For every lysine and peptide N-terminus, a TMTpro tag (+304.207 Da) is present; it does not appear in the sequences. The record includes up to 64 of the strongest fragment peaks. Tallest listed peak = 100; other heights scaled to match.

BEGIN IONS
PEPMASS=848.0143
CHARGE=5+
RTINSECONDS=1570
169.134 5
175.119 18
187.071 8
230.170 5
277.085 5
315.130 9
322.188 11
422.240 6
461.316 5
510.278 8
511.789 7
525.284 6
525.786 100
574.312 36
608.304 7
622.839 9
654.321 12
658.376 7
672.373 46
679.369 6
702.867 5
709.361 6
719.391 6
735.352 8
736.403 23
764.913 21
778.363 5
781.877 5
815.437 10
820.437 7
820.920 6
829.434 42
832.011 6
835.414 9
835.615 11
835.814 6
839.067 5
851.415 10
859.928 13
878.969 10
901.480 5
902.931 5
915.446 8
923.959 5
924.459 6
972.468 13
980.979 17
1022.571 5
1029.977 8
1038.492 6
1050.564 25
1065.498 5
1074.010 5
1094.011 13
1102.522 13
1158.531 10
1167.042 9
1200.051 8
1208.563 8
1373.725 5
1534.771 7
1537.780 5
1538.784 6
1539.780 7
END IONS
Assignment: RPQYSNPPVQGEVM[Oxidation]EGADNQGAGEQGRPVRQNMYR, 0.99
Formula: C170[13C]7H280N56[15N]2O59S2
Calculated monoisotopic mass: 4235.0310 Da
Mass error: +1.0 ppm
Bonds covered: 18 of 34
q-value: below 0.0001
Stretches of unproven order: P2-N6, G21-E24, Q25-Y34
Fragment matches: y1+ 175.119; int GE 187.071; int M[Oxidation]E 277.085; int QGE 315.130; int PPVQ 422.240; b1+ 461.316; b6++ 525.786; b7++ 574.312; int PPVQGE 608.304; b8++ 622.839; y17+++ 654.321; b9++ 672.373; y11++ 702.867; y20+++ 735.352; b10++ 736.403; b11++ 764.913; y21+++ 778.363; b12-H2O++ 820.437; b12-NH3++ 820.920; b12++ 829.434; y15-NH3++ 851.415; y15++ 859.928; b13++ 878.969; y16-NH3++ 915.446; y16++ 923.959; y16++ isotope 924.459; y17-NH3++ 972.468; y17++ 980.979; a6+ 1022.571; y18-NH3++ 1029.977; y18++ 1038.492; b6+ 1050.564; y19-NH3++ 1065.498; y19++ 1074.010; y20-NH3++ 1094.011; y20++ 1102.522; y21-NH3++ 1158.531; y21++ 1167.042

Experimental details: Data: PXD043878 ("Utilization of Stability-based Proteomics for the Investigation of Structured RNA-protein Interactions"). Biological source: Homo sapiens. Sample conditions: strain: LNCaP; material: nuclear lysate. For digestion, trypsin was used. Instrument: Orbitrap Exploris 480, HCD.